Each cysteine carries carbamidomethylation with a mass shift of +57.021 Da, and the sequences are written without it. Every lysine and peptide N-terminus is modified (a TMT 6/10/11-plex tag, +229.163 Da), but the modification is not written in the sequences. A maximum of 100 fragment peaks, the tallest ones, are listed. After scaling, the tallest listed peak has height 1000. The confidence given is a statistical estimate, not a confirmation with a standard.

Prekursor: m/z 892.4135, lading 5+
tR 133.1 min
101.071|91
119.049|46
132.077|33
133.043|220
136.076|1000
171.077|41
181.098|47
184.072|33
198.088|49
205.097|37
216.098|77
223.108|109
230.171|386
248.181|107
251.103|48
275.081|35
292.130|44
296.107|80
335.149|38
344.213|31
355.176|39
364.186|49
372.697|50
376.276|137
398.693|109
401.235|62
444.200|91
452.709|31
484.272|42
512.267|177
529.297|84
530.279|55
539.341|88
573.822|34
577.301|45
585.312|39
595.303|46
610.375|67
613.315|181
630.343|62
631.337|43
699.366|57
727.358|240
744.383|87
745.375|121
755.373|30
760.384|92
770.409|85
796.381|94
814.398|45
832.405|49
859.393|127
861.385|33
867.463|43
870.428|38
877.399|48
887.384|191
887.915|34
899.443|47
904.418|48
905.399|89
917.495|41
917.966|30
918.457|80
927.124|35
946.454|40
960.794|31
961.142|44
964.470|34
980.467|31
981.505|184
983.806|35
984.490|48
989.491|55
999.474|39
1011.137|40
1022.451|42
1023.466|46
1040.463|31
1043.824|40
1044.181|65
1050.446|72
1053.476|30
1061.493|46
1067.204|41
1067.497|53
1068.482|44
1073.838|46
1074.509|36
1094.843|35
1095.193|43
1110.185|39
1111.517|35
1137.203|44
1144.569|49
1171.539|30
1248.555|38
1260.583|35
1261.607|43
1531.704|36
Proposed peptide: none found
Neutral mass: 4457.031 Da

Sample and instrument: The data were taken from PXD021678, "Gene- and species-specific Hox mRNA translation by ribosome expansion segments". Species sampled: Mus musculus. The study asks how a stem-loop in the 5' UTR of mouse Hoxa9 mRNA recruits ribosomes through rRNA expansion segment ES9S. RNA-protein complexes were pulled down with 4xS1m-aptamer fusion RNAs (Hoxa9 elements P3 and P4 in C3H/10T1/2 cell lysate; Hoxa9 IRES180 and an unrelated viral IRES in E11.5 embryo lysate) against an aptamer-only control, and quantified by TMT 6plex. The enzyme used for digestion was trypsin. Fragmentation was carried out by HCD, with LTQ Orbitrap Elite as the instrument.